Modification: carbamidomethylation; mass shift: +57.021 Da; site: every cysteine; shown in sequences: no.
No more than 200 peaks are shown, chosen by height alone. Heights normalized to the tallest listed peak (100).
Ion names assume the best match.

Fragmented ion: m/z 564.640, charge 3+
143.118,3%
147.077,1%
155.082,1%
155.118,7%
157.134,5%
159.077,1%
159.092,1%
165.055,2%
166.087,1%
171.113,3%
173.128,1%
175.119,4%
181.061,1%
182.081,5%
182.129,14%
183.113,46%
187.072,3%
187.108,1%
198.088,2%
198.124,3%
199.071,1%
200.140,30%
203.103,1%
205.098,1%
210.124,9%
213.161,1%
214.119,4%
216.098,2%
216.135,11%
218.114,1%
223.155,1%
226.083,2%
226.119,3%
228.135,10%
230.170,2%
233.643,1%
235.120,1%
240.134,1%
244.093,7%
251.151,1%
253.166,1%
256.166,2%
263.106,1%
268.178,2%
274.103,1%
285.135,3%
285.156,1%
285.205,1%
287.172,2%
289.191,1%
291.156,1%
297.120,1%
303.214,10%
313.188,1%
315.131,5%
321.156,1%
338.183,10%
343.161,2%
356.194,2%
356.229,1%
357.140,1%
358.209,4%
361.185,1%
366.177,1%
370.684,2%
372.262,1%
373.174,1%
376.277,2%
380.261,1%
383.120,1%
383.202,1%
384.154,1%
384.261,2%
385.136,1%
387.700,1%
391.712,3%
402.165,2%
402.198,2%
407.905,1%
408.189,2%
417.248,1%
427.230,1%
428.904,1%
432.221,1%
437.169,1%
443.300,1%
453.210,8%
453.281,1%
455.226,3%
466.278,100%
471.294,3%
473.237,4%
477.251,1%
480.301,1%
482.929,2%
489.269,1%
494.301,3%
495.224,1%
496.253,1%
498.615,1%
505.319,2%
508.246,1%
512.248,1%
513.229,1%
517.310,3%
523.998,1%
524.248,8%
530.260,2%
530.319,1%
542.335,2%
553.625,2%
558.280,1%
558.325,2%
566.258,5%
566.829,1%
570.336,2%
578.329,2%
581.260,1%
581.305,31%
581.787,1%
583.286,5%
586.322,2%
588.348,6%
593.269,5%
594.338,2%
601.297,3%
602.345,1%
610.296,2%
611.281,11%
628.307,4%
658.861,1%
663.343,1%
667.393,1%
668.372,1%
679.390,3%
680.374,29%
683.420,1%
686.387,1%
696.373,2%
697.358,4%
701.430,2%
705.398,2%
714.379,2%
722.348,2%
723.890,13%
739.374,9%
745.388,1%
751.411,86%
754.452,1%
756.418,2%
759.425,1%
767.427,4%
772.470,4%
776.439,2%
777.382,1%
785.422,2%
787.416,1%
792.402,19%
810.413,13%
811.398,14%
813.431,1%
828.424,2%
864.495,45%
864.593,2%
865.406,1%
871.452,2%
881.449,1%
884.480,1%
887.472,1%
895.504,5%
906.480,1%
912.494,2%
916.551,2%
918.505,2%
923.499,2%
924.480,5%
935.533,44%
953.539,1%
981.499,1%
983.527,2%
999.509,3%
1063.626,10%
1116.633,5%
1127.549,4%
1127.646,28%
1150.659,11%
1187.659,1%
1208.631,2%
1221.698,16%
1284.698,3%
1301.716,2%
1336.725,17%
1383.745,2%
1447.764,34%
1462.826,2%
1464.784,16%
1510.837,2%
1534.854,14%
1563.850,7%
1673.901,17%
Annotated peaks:
y1 182.08
y2 338.18
y3 466.28
y3(2+) 233.64
y4 581.31
y4(2+) 291.16
y5 680.37
y6 751.41
y7 864.50
y8 935.53
y9 1063.63
y10 1150.66
y11 1221.70
y12 1336.73
y13 1464.78
y14 1563.85
b2 228.14
b3 356.19
b8 828.42
b14 1510.84
y2-17 321.16
y5-17 663.34
y8-17 918.51
y10-18(2+) 566.83
y11-18(2+) 602.35
y13-17 1447.76
y13-18(2+) 723.89
b2-18 210.12
b4-18 453.21
b5-18 524.25
b6-18 611.28
b7-18 739.37
b7-17(2+) 370.68
b8-18 810.41
b8-17 811.40
b9-18 923.50
b9-17 924.48
b12-18 1208.63
a2 200.14
internal-AV-28 143.12
internal-AS 159.08
internal-AV 171.11
internal-DA 187.07
internal-SK-18 198.12
internal-QD-28 216.10
internal-SK 216.14
internal-QD 244.09
internal-AIA 256.17
internal-DAS 274.10
internal-KR 285.21
internal-ASK 287.17
internal-QDA 315.13
internal-VQD 343.16
internal-ASKA 358.21
internal-KAIA 384.26
internal-QDAS 402.17
internal-DASK 402.20
Peptide matches:
  QVQDASKAIAVDKRY: firm
PTMs: none | Chemical formula: C73H122N22O24 | Explained intensity: 62% | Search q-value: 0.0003 | Precursor neutral mass: 1690.898 Da

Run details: Material from Caenorhabditis elegans was analysed. Sample conditions: strain: syp-4::ha(ie29); gfp::cosa-1(meIs8); genotype: HA-tagged SYP-4, GFP-tagged COSA-1; material: meiotic nuclei from germline; time: young adult (48 hours after L1); medium: peptone-enriched nematode growth medium with E. coli OP50; treatment: bait: anti-HA antibody (SYP-4::HA); extract: anti-HA immunoprecipitation, in-gel digestion. Proteolysis: chymotrypsin.